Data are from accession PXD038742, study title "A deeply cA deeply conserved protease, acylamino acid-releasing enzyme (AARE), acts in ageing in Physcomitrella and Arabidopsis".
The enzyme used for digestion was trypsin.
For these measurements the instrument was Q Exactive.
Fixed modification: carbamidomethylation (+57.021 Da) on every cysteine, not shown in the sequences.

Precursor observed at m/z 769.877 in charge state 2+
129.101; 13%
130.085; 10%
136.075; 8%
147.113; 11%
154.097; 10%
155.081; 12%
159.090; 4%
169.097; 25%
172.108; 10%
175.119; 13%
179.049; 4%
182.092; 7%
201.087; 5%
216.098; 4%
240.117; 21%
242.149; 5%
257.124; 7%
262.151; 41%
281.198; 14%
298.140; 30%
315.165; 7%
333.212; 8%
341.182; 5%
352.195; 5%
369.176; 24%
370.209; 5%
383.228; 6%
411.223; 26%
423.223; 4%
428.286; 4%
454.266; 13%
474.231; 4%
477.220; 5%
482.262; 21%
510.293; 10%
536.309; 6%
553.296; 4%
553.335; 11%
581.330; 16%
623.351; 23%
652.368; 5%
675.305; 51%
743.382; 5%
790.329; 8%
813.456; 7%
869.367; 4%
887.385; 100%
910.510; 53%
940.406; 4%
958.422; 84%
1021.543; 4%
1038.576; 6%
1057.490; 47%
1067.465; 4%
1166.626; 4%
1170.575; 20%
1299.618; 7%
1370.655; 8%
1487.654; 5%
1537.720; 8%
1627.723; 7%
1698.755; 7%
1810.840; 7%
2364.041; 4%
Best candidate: APAELVAPDGGSPDSR (high, 99%)
Chemical formula: C64H103N19O25
Bonds covered: 11 of 15
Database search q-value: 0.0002
Measured neutral mass: 1537.739 Da
Assignments: 175.119 is y(1) +R; 262.151 is y(2) +S; 474.231 is y(4) +PD; 675.305 is y(7) +GGS; 790.329 is y(8) +D; 887.385 is y(9) +P; 958.422 is y(10) +A; 1057.490 is y(11) +V; 1170.575 is y(12) +L; 1299.618 is y(13) +E; 1370.655 is y(14) +A; 169.097 is b(2) +AP; 369.176 is b(4) +AE; 482.262 is b(5) +L; 581.330 is b(6) +V; 652.368 is b(7) +A; 869.367 is y(9)-H2O; 940.406 is y(10)-H2O; 341.182 is a(4); 454.266 is a(5); 553.335 is a(6); 201.087 is int(AE); 298.140 is int(PAE); 411.223 is int(PAEL); 510.293 is int(PAELV)